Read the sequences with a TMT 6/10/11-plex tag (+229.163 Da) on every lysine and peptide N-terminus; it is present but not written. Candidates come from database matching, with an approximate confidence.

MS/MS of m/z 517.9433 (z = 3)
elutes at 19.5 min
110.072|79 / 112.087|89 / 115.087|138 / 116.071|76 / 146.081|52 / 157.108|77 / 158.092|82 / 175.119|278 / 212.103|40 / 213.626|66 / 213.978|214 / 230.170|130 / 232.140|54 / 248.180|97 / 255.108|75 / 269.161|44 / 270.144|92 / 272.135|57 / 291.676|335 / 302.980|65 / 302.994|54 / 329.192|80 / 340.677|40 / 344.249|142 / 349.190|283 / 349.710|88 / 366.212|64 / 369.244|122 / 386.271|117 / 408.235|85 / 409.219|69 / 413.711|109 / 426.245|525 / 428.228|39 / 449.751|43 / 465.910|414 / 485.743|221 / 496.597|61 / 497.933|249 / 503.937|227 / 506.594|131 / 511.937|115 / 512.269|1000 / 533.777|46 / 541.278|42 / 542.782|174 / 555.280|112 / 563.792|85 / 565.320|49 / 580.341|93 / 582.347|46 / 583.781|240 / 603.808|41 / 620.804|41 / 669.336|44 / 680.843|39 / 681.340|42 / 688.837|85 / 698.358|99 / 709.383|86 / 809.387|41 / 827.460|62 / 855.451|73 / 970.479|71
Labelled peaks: y(1) = 175.119; y(2) = 232.140; y(3) = 329.192; y(4) = 426.245; y(4)++ = 213.626; y(5) = 582.347; y(5)++ = 291.676; y(6)++ = 349.190; y(7)++ = 413.711; y(10)++ = 583.781; b(1) = 386.271; b(5) = 855.451; b(5)++ = 428.228; b(6) = 970.479; b(6)++ = 485.743; b(7)++ = 563.792; y(1)-H2O = 157.108; y(1)-NH3 = 158.092; y(4)-H2O = 408.235; y(4)-NH3 = 409.219; y(5)-NH3 = 565.320; y(6)-NH3++ = 340.677; y(7)-NH3 = 809.387; b(3)-NH3 = 580.341; b(4)-NH3 = 709.383; b(7)-NH3++ = 555.280; b(8)-NH3++ = 603.808; b(10)-NH3++ = 680.843; a(5) = 827.460; precursor-H2O+++ = 511.937; precursor-NH3+++ = 512.269; PN internal = 212.103; DR internal = 272.135; immonium R-NH3 = 112.087; intact tag = 230.170; b(10)-NH3++ isotope = 681.340
Putative peptide: RPNEEDRPPGR - 99%
Precursor error: -2.3 ppm
Intensity explained: 62%
From protein: Junctional sarcoplasmic reticulum protein 1 (JSRP1, A0A3Q2L7Y3)
Location: 306-316
Precursor neutral mass: 1550.808 Da
Order not shown by the fragments: P2-E4

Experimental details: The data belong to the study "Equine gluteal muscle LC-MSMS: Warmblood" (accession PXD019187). Material from Equus caballus was analysed. Recorded for this sample: strain: Warmblood; material: gluteus medius muscle; mixed groups: myofibrillar myopathy and control horses in one TMT10 set; extract: RIPA buffer protein extract, tryptic peptides. The peptides result from digestion with trypsin. Note that the instrument was Q Exactive HF.